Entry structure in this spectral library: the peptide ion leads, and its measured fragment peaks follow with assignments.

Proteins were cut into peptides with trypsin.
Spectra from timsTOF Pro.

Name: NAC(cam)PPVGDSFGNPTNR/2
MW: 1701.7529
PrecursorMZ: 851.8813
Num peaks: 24
329.090 1 b3-NH3
346.116 7 b3
352.161 1
487.261 7 y4
593.289 2
658.323 1 y6
679.275 1
679.857 1
700.328 2
752.321 1
759.342 4 y14²⁺
805.390 1 y7
827.404 1
892.427 3 y8
1064.475 5 y10
1260.593 12 y12
1339.620 2 y13-H2O
1357.645 100 y13
1499.679 2 y14-H2O
1506.677 3
1517.677 8 y14
1684.744 3
1702.839 2
1704.759 6
Certainty: very high, 99%

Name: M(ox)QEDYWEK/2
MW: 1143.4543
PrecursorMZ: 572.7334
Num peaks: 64
247.104 16
258.143 14 y2-H2O
298.095 34
316.128 17
318.118 16
328.112 18
341.145 12 b3-CH4SO
347.129 12
388.117 12 b3-NH3
393.103 15
394.151 12
405.138 21 b3
405.155 13
408.140 21 int(EDY)
421.137 18
427.138 38
430.189 15
439.137 14
462.232 76 y3
485.129 15
491.178 63
520.167 25 b4
526.222 13
536.195 16 int(QEDY)
557.283 58
563.240 29
563.769 14
564.218 19 precursor-NH3²⁺
566.226 19
568.216 13
585.181 14
619.233 35 b5-CH4SO
625.292 53 y4
639.224 12
641.234 12
648.191 15
651.255 30
653.303 30
666.202 31 b5-NH3
668.315 23
669.266 43
676.251 20
683.228 25 b5
686.329 83
723.263 19
724.271 27
740.321 72 y5
742.324 13
754.352 24
756.296 15
766.332 27
782.347 30
799.408 91
833.290 13
851.356 24 y6-H2O
869.370 100 y6
894.439 13
910.453 17
928.450 52
980.401 53 y7-NH3
1007.409 20
1015.482 12
1045.399 30
1079.446 56
Certainty: very high, 99%

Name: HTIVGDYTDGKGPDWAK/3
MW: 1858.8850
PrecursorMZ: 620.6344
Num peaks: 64
239.110 7 b2
240.117 9
290.161 8
334.187 15 b3-H2O
352.196 15 b3
352.207 8
399.162 8 int(PDW)
401.716 8
404.228 19 y3
407.190 7
428.191 14
430.229 7
433.256 8 b4-H2O
451.267 17 b4
470.202 15 int(PDWA)
499.228 10
520.257 7
527.223 26
534.180 7
570.246 11
579.282 9
604.782 8
605.300 47 b6-H2O
616.306 42 y5
623.294 10
623.312 78 b6
651.264 13
655.317 14 y6-H2O
673.328 100 y6
676.805 8 y12²⁺
756.327 12
758.381 28 a7
768.362 22 b7-H2O
786.375 25 b7
794.329 7
801.422 19 y7
827.358 9
840.439 8 y8-H2O
841.415 7 y8-NH3
845.375 7
851.406 16
857.389 8 b16²⁺
858.441 46 y8
870.419 9
887.427 8 b8
891.392 7
973.470 39 y9
984.443 9 b9-H2O
1002.450 12 b9
1074.511 28 y10
1226.580 9 b12-H2O
1238.577 14
1409.629 42 y13
1438.660 15 b14-H2O
1457.677 19
1489.673 9
1508.699 23 y14
1596.735 16
1615.731 8
1621.774 17 y15
1722.823 8 y16
1824.865 16
1840.869 58
1859.881 21 precursor
Certainty: very high, 99%

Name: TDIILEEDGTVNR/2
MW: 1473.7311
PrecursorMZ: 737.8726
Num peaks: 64
261.096 2
330.164 25 b3
337.147 3
361.150 2
364.143 3
415.247 5
443.248 21 b4
449.639 3
475.258 3
476.738 3
499.237 3
501.286 3
508.242 2
529.346 2
530.339 2
535.272 3
538.266 2
546.297 15 y5
556.337 5
557.334 4
571.336 5
573.341 3
581.286 2
603.949 3
616.833 2
625.267 2
625.302 2
629.779 2
632.272 11
636.298 3
655.278 2
661.322 22 y6
671.790 2
675.189 2
675.248 3
682.759 3
685.371 2 b6
696.321 3
712.430 3
713.430 3
714.436 5
728.345 2
728.404 2
729.371 3
729.910 2
730.325 2
757.406 2
790.365 42 y7
791.411 3
854.406 2
857.397 2
900.501 2
902.416 2
911.538 2
919.406 47 y8
942.484 2
1032.492 100 y9
1112.539 3
1145.574 16 y10
1147.602 3
1191.606 3
1274.675 2
1475.744 15
1476.710 10
Certainty: very high, 99%